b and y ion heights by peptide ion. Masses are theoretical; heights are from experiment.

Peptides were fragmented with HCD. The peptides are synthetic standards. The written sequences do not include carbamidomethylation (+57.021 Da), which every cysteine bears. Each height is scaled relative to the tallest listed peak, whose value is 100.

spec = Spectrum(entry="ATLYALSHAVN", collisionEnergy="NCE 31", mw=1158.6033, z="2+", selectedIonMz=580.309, peak_mz=[133.061, 173.092, 232.129, 286.176, 303.166, 429.229, 437.725, 440.225, 449.239, 520.277, 527.257, 640.341, 711.378, 720.393, 874.442, 928.489, 987.526, 1027.557], height=[100, 57, 9, 16, 4, 24, 7, 30, 12, 12, 36, 41, 85, 4, 74, 57, 23, 30], ann=["y1+", "b2+", "y2+", "b3+", "y3+", "b8++", "y8++", "y4+", "b4+", "b5+", "y5+", "y6+", "y7+", "b7+", "y8+", "b9+", "y9+", "b10+"])

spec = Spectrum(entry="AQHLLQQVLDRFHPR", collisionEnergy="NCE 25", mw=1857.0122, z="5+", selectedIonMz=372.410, peak_mz=[136.589, 175.119, 272.172, 314.175, 337.162, 346.198, 347.198, 356.704, 409.231, 414.217, 450.246, 470.759, 520.293, 556.299, 563.330, 584.323, 648.352, 691.389], height=[5, 6, 21, 6, 15, 4, 6, 17, 2, 33, 10, 100, 48, 3, 7, 21, 6, 3], ann=["y2++", "y1+", "y2+", "y7+++", "b3+", "b6++", "y8+++", "y5++", "y3+", "y6++", "b4+", "y7++", "y8++", "y4+", "b5+", "y9++", "y10++", "b6+"])

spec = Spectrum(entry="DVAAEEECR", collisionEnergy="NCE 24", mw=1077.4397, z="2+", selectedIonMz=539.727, peak_mz=[175.119, 215.103, 286.140, 335.150, 357.177, 361.642, 397.161, 432.679, 464.192, 486.219, 593.235, 615.262, 722.277, 793.315, 864.352], height=[2, 53, 38, 5, 14, 4, 3, 24, 8, 5, 26, 2, 48, 58, 100], ann=["y1+", "b2+", "b3+", "y2+", "b4+", "y5++", "y6++", "y7++", "y3+", "b5+", "y4+", "b6+", "y5+", "y6+", "y7+"])

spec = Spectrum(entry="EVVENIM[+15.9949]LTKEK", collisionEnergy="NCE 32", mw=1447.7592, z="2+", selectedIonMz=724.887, peak_mz=[147.113, 229.118, 276.155, 328.187, 404.250, 457.229, 496.776, 505.298, 561.297, 571.272, 610.831, 618.382, 660.366, 765.417, 878.502, 992.544, 1121.587, 1220.656, 1302.661], height=[12, 100, 13, 16, 17, 6, 10, 23, 16, 5, 36, 18, 5, 28, 16, 32, 41, 28, 2], ann=["y1+", "b2+", "y2+", "b3+", "y3+", "b4+", "y8++", "y4+", "y9++", "b5+", "y10++", "y5+", "y11++", "y6+", "y7+", "y8+", "y9+", "y10+", "b11+"])

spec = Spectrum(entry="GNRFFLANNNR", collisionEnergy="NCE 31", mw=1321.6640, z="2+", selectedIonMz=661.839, peak_mz=[172.072, 175.119, 328.173, 403.205, 475.241, 517.248, 576.307, 588.285, 622.310, 701.369, 735.394, 806.431, 848.437, 920.474, 995.506, 1034.517, 1148.560], height=[12, 49, 55, 8, 8, 31, 33, 86, 27, 65, 43, 33, 97, 24, 100, 25, 36], ann=["b2+", "y1+", "b3+", "y3+", "b4+", "y4+", "y9++", "y5+", "b5+", "y6+", "b6+", "b7+", "y7+", "b8+", "y8+", "b9+", "b10+"])

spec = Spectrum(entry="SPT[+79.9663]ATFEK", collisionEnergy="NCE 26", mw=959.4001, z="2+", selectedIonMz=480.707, peak_mz=[147.113, 185.092, 276.155, 366.106, 423.224, 437.191, 524.271, 538.191, 595.309, 776.323, 814.302], height=[30, 44, 7, 7, 20, 100, 20, 3, 31, 13, 2], ann=["y1+", "b2+", "y2+", "b3+", "y3+", "y7++", "y4+", "b5+", "y5+", "y6+", "b7+"])

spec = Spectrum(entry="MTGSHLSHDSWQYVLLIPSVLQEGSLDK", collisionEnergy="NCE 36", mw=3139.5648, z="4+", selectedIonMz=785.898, peak_mz=[147.113, 262.140, 375.224, 462.256, 519.277, 527.225, 586.812, 620.264, 627.292, 648.320, 684.294, 765.825, 776.378, 815.359, 871.901, 889.463, 928.443, 966.410, 988.531, 1075.563, 1172.616, 1239.521, 1367.580], height=[10, 9, 2, 2, 14, 3, 15, 12, 3, 17, 100, 95, 15, 45, 17, 24, 3, 3, 9, 16, 40, 4, 3], ann=["y1+", "y2+", "y3+", "y4+", "y5+", "b10++", "y11++", "b11++", "b6+", "y6+", "b12++", "b13++", "y7+", "b14++", "b15++", "y8+", "b16++", "b9+", "y9+", "y10+", "y11+", "b11+", "b12+"])

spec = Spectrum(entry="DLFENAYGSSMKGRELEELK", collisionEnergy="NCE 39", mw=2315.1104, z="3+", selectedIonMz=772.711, peak_mz=[147.113, 229.118, 260.197, 376.187, 389.239, 518.282, 551.317, 660.353, 690.309, 703.869, 732.380, 813.911, 849.430, 906.451, 970.973, 973.531, 1044.507, 1101.626, 1232.667, 1319.699, 1406.731, 1463.752], height=[80, 100, 57, 17, 13, 7, 7, 3, 3, 7, 27, 23, 7, 13, 7, 37, 7, 17, 7, 7, 7, 10], ann=["y1+", "b2+", "y2+", "b3+", "y3+", "y4+", "y9++", "y11++", "b6+", "y12++", "y13++", "y14++", "y15++", "y16++", "y17++", "y8+", "y18++", "y9+", "y10+", "y11+", "y12+", "y13+"])

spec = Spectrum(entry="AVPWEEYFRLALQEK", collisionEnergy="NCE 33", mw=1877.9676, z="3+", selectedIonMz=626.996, peak_mz=[147.113, 171.113, 276.155, 404.214, 502.798, 517.298, 584.330, 588.335, 648.851, 701.419, 713.372, 806.412, 854.938, 857.520, 1004.589, 1167.652, 1296.695, 1425.737, 1611.817], height=[15, 20, 14, 6, 2, 6, 9, 5, 22, 5, 92, 100, 68, 3, 5, 3, 6, 8, 2], ann=["y1+", "b2+", "y2+", "y3+", "y8++", "y4+", "y9++", "y5+", "y10++", "y6+", "y11++", "y12++", "y13++", "y7+", "y8+", "y9+", "y10+", "y11+", "y12+"])